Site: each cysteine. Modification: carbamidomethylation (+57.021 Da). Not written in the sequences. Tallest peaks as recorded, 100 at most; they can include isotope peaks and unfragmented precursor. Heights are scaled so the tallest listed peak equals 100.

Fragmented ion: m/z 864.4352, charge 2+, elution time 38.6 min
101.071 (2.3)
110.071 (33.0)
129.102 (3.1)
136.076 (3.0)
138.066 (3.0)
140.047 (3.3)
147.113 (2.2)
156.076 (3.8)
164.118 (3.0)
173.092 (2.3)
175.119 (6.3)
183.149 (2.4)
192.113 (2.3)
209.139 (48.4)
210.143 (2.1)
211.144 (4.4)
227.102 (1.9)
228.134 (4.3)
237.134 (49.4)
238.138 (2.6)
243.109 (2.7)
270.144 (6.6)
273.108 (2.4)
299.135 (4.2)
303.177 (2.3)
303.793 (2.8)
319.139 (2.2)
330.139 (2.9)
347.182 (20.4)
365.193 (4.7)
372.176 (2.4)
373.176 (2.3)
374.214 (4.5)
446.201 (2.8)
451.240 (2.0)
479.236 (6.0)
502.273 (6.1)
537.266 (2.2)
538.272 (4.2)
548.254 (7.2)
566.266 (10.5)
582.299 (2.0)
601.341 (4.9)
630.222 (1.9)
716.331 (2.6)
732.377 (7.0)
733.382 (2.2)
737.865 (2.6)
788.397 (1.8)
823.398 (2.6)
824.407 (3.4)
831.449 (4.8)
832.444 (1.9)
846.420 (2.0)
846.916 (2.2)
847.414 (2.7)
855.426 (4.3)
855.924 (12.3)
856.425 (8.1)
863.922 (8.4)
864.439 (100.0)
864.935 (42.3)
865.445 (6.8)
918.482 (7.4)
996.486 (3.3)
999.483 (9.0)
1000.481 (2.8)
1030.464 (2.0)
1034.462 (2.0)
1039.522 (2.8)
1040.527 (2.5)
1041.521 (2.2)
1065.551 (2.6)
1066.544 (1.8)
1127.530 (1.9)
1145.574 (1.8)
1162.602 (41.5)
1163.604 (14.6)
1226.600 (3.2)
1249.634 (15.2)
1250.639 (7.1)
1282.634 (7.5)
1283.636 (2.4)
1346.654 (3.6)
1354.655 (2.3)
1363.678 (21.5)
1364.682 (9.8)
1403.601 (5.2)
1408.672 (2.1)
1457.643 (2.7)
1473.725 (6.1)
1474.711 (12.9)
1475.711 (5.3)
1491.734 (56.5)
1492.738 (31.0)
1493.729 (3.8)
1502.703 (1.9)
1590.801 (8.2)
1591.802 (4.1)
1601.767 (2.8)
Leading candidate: HVQNSPFSVMVQAQR (99%)
Modifications: none | Theoretical neutral mass: 1726.8573 Da | Matched intensity: 83% | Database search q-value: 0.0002 | Protein match: Filamin-A-like (LOC116305872, A0A6P8IWE9) | Position in protein: 1785-1799 | Neutral mass: 1726.856 Da
Fragment assignments: immonium Q (101.071), immonium H (110.071), y1+ (175.119), a2+ (209.139), a2+ isotope (210.143), internal-VQ (228.134), b2+ (237.134), b2+ isotope (238.138), internal-QN (243.109), internal-NSP (299.135), y2+ (303.177), internal-QNS (330.139), b3-H2O+ (347.182), b3+ (365.193), y3+ (374.214), internal-NSPF (446.201), a4+ (451.240), b4+ (479.236), y4+ (502.273), a5+ (538.272), b5-H2O+ (548.254), b5+ (566.266), y5+ (601.341), y6+ (732.377), y6+ isotope (733.382), y7+ (831.449), prec-H2O++ (855.426), prec-NH3++ (855.924), prec-NH3++ isotope (856.425), prec++ (864.439), prec++ isotope (864.935), y8+ (918.482), b9+ (996.486), y9+ (1065.551), b10+ (1127.530), y10-NH3+ (1145.574), y10+ (1162.602), y10+ isotope (1163.604), b11+ (1226.600), y11+ (1249.634), y11+ isotope (1250.639), y12-NH3+ (1346.654), b12+ (1354.655), y12+ (1363.678), y12+ isotope (1364.682), b13-NH3+ (1408.672), y13-H2O+ (1473.725), y13-NH3+ (1474.711), y13-NH3+ isotope (1475.711), y13+ (1491.734), y13+ isotope (1492.738), y13+ 2nd isotope (1493.729), y14+ (1590.801), y14+ isotope (1591.802)

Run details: The material is from Actinia fragacea. Experimental condition: extract: SDT buffer protein extract, trypsin digest. The proteins underwent trypsin digestion. MS instrument: Q Exactive HF.